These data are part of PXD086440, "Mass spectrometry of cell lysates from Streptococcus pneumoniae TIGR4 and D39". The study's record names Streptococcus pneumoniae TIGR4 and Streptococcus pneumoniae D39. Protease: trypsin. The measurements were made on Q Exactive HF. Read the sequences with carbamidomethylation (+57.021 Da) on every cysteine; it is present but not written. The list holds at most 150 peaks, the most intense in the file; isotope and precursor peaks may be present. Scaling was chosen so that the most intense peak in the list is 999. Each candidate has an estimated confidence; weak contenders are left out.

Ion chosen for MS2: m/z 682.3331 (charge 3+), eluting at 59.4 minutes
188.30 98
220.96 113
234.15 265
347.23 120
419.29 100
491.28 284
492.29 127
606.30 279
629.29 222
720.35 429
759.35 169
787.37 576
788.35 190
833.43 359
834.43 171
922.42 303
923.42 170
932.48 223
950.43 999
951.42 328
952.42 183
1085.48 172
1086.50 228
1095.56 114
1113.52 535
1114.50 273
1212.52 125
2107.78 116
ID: VREEDSAYYVLNN[Deamidated]GSISK
Est. probability: 0.98
Formula: C88H137N23O33 | Mass error: +1.2 ppm | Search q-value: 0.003 | Protein: Arginine repressor (argR, A0A0H2ZPQ5) | Protein positions: 54-71 | Measured neutral mass: 2043.977 Da
Fragment annotation: b8 (950.43), b7 (787.37), y7 (720.35), y8 (833.43), b8 iso1 (951.42), a8 (922.42), y5 (491.28), y6 (606.30), y2 (234.15), y9 (932.48), b5 (629.29), b8 iso2 (952.42), a8 iso1 (923.42), y3 (347.23), y10 (1095.56)